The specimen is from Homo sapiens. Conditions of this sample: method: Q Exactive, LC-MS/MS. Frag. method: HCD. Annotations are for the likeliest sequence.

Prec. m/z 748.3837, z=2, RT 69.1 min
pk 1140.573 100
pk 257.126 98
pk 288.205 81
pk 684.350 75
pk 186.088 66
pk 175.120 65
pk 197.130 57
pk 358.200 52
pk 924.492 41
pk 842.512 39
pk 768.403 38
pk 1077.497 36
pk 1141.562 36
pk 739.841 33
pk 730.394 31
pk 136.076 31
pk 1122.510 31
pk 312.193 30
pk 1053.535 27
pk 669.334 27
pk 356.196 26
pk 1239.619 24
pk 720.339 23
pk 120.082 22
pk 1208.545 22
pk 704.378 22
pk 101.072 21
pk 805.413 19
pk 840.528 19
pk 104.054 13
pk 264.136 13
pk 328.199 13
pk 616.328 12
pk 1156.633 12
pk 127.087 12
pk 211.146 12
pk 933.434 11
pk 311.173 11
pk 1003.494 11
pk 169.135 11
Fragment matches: 1140.573 y10+ | 257.126 b3+ | 288.205 y2+ | 186.088 b2+ | 175.120 y1+ | 924.492 y8+ | 768.403 y6+ | 1053.535 y9+ | 669.334 y5+ | 356.196 b4+ | 1208.545 b12+ | 328.199 a4+
Peptide call: ANAVSEGVVHEDLR
Estimated confidence: high, 99%
Modifications: none
Calculated mass: 1494.7427 Da
Explained intensity: 46%
Bonds covered: 9 of 13
Protein: Nucleolar protein 56 (NOP56, O00567)
Location: 64-77
Protein's organism: Homo sapiens
Observed mass: 1494.753 Da
Residues whose order the peaks leave open: A1-N2, G7-V8, H10-D12